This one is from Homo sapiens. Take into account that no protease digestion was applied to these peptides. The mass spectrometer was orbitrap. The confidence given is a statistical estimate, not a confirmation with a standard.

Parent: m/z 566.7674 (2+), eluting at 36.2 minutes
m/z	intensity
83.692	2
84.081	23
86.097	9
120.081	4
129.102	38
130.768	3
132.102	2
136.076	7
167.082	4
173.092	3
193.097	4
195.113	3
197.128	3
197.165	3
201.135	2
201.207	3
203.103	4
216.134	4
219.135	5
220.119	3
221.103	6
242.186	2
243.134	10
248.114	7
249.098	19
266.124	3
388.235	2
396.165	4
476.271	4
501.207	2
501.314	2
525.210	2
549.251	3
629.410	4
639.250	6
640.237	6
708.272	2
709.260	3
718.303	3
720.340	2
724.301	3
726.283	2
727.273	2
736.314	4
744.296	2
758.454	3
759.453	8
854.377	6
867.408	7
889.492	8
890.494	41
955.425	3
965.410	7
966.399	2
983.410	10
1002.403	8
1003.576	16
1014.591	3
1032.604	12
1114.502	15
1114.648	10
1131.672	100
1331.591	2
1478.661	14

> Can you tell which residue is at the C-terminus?
L/I = leucine or isoleucine.

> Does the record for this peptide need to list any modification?
No, none to report.

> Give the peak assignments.
84.081,Imm-K-NH3
249.098,b2-NH3
243.134,y2-H2O
86.097,Imm-L/I
867.408,y7
248.114,b2-H2O
854.377,b7-H2O
640.237,b5-NH3
639.250,b5-H2O
396.165,b3-NH3
476.271,y4
120.081,Imm-F
266.124,b2
525.210,b4-NH3
132.102,y1
720.340,y6
727.273,b6-NH3
726.283,b6-H2O
744.296,b6

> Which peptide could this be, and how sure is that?
QHFEDSKEL
Confidence: 0.99
Not ruled out: none in contention
Further peaks fit a co-eluting peptide: KIMEKIRNV, 2+, precursor 565.84. Ions: b2 242.186, y4 501.314, y5 629.410, y6 758.454, y7 889.492